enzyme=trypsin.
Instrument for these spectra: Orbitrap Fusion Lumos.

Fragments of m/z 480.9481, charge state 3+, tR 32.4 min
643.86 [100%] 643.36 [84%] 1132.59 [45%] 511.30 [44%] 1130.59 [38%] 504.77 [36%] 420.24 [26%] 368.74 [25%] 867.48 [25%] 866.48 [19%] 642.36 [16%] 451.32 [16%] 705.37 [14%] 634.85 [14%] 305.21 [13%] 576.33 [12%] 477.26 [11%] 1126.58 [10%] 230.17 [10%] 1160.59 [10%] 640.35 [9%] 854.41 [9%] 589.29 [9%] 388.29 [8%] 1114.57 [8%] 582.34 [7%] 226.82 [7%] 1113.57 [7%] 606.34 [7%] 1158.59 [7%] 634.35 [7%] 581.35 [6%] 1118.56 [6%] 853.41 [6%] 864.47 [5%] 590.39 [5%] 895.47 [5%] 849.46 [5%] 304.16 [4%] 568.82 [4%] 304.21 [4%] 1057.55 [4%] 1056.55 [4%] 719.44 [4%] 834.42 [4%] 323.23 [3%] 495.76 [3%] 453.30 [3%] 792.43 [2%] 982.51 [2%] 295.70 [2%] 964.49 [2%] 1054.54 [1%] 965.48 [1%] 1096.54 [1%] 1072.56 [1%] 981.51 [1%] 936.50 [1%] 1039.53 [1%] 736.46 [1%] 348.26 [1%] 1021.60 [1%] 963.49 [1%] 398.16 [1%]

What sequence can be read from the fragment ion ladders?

The precursor sits at m/z 480.9481 with charge 3+, so the neutral mass is 1439.822 Da.

y fragments, read from the C-terminus, starting with one water and one proton (19.018):
y1 451.32: +432.30 = K(+304.21)
y3 736.46: +285.14 = a gap that may be E + R, or V + W (this step gives no order)
y? 1021.60: +285.14 = a gap that may be E + R, or V + W (this step gives no order)
What remains between the final y ion and the whole peptide (MH+)? 419.23 = perhaps D, after taking off the terminal +304.21

From a start of one proton (1.007), the b ions read from the N-terminal end:
b1 420.24: +419.23 = perhaps D, after taking off the terminal +304.21
b2 477.26: +57.02 = G
b3 576.33: +99.07 = V
b4 705.37: +129.04 = E
b5 834.42: +129.05 = E
From the last b ion up to MH+ less water: 588.40 = a gap that may be K(+304.21) + R (this step gives no order)

Given the precursor mass, the b ion at 834.42 and the y ion at 451.32 break bonds that are 156.10 apart: R

Putting the steps together: [419.23 Da]GVEERK[+304.2071]. This is not a full sequence.

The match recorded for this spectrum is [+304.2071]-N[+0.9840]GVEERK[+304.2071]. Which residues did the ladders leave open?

[+304.2071]-N[+0.9840] weighs 419.234, for the gap of 419.23.
Calculated mass 1439.823 Da; observed 1439.822 Da.

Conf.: secure
Marked peaks:
- 451.32: y1
- 304.21: y2 2+
- 736.46: y3
- 368.74: y3 2+
- 1021.60: y6
- 511.30: y6 2+
- 420.24: b1
- 477.26: b2
- 576.33: b3
- 705.37: b4
- 834.42: b5
- 495.76: b6 2+
- 590.39: y2-NH3
- 295.70: y2-NH3 2+
- 719.44: y3-NH3
- 305.21: tag ion